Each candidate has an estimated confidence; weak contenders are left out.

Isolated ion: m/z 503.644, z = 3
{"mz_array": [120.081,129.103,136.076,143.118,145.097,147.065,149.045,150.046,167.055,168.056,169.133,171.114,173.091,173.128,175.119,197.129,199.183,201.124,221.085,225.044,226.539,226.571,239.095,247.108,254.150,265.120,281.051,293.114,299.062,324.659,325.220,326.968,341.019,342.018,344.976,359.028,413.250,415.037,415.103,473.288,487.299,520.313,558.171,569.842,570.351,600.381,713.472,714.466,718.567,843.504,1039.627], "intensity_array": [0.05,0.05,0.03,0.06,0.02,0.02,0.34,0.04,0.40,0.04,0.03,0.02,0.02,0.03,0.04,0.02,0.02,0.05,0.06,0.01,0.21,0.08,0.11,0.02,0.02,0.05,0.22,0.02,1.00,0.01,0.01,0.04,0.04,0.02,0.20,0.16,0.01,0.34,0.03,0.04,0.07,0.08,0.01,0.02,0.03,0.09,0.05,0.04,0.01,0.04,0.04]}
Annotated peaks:
* 175.119 = y1 +R
* 473.288 = y4 +GQL
* 714.466 = y6 +LK
* 843.504 = y7 +E
* 1039.627 = y9 +PV
* 520.313 = y9 2+
* 569.842 = y10 2+ +V
* 171.114 = b2 +GL
* 413.250 = y7-H2O 2+
* 254.150 = b3-H2O
* 143.118 = a2
Suggested sequence: GLTVVPVELKGQLR
How sure: 0.90
Matched intensity: 9%
Bond coverage: 7 of 13
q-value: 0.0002
Source protein: Importin N-terminal domain-containing protein (FOMPIDRAFT_1037743, S8E389)
Position in protein: 86-99

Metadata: The material is from Fomitopsis pinicola. Digestion: trypsin. Instrument = Orbitrap Exploris 480.